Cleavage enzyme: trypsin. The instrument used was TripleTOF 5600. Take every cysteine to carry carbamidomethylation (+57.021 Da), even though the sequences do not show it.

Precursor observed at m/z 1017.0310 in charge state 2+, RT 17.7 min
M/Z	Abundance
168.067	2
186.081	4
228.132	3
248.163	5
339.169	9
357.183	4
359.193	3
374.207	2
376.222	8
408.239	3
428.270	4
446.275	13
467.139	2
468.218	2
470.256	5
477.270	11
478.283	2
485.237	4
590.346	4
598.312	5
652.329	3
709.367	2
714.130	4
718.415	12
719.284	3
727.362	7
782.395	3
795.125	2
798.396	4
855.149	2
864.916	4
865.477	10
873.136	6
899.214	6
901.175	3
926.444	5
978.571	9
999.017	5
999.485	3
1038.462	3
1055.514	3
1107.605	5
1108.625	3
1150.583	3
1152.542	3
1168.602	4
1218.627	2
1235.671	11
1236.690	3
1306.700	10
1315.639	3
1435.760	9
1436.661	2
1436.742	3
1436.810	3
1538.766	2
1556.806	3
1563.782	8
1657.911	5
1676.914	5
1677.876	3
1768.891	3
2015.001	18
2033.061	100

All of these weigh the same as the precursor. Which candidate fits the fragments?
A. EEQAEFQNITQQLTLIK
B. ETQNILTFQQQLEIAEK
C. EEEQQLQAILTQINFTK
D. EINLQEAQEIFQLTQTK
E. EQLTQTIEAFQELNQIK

Choice D (EINLQEAQEIFQLTQTK). How many b and y ions does each candidate match? 0 for A, 0 for B, 1 for C, 24 for D and 0 for E.

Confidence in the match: 99%
Fragment ions: {"248.163": "y2", "339.169": "b3-H2O", "357.183": "b3", "359.193": "y3-NH3", "376.222": "y3", "470.256": "b4", "477.270": "y4", "485.237": "int(NLQE)", "590.346": "y5", "598.312": "b5", "709.367": "y12-H2O++", "718.415": "y6", "727.362": "b6", "782.395": "y13++", "798.396": "b7", "865.477": "y7", "926.444": "b8", "978.571": "y8", "1038.462": "b9-NH3", "1055.514": "b9", "1107.605": "y9", "1150.583": "b10-H2O", "1168.602": "b10", "1218.627": "y10-NH3", "1235.671": "y10", "1306.700": "y11", "1315.639": "b11", "1435.760": "y12", "1538.766": "b13-H2O", "1556.806": "b13", "1563.782": "y13", "1676.914": "y14", "1768.891": "b15-NH3", "2033.061": "parent"}